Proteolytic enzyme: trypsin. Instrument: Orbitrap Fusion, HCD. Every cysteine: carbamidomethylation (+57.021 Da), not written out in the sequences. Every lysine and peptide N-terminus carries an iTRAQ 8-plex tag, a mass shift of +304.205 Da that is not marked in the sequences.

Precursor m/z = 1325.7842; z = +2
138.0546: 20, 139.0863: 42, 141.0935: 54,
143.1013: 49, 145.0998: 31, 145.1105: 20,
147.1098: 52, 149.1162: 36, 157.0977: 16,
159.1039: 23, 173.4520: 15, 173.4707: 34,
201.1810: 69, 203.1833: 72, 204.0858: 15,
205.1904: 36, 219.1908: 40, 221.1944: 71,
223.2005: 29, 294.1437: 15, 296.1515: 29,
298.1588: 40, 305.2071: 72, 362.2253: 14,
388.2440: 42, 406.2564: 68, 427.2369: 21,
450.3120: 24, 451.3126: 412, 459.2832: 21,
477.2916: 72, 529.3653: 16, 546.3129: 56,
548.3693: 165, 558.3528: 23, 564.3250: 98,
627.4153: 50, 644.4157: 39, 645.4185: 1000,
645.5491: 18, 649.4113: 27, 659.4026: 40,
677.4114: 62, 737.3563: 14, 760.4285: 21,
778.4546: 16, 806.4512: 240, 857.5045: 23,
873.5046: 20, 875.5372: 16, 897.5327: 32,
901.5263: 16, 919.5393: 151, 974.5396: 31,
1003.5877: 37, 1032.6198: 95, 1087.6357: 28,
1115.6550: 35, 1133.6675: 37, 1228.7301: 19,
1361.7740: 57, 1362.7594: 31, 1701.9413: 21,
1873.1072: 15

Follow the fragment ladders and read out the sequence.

The precursor at m/z 1325.7842 with charge 2+ has a neutral mass of 2649.554 Da.

The y series is read from the C-terminus and starts from water plus a proton (19.018):
y1 451.3126: +432.2948 = K(+304.21)
y2 548.3693: +97.0567 = P
y3 645.4185: +97.0492 = P
y5 857.5045: +212.0860 = a gap, perhaps D + P
Going from the last y ion to the whole peptide (MH+): 1793.06 = unidentified residues

Start at 1.007 (a proton) and follow the b series from the N-terminus:
b1 406.2564: +405.2491 = T with the terminal +304.21
b2 477.2916: +71.0352 = A
b3 564.3250: +87.0334 = S
b4 677.4114: +113.0864 = L/I
b5 806.4512: +129.0398 = E
b6 919.5393: +113.0881 = L/I
b7 1032.6198: +113.0805 = L/I
b8 1133.6675: +101.0477 = T
b10 1361.7740: +228.1065 = a gap, perhaps D + L/I, or E + V, or M + P

Joining the ladders at b 1361.7740 and y 857.5045: 432.29 = K(+304.21)

These singly charged ions give only part of the sequence: TASLELLT[228.1065 Da]K[212.0860 Da]PPK. Read L as L or I.

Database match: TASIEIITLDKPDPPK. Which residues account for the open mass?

Gap 228.1065 -> LD (228.111)
Gap 212.0860 -> PD (212.080)
Whole peptide: calculated 2649.572 Da, measured 2649.554.

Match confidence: 99%
Fragment annotation: b1 = 406.2564, y1 = 451.3126, b2-18 = 459.2832, b2 = 477.2916, b3-18 = 546.3129, y2 = 548.3693, b3 = 564.3250, y3 = 645.4185, a4 = 649.4113, b4-18 = 659.4026, b4 = 677.4114, a5 = 778.4546, b5 = 806.4512, y5 = 857.5045, b11^2 = 897.5327, b6-18 = 901.5263, b6 = 919.5393, b13^2 = 1003.5877, b7 = 1032.6198, y14^2 = 1087.6357, b8-18 = 1115.6550, b8 = 1133.6675, b9-18 = 1228.7301, b10 = 1361.7740, b12-18 = 1873.1072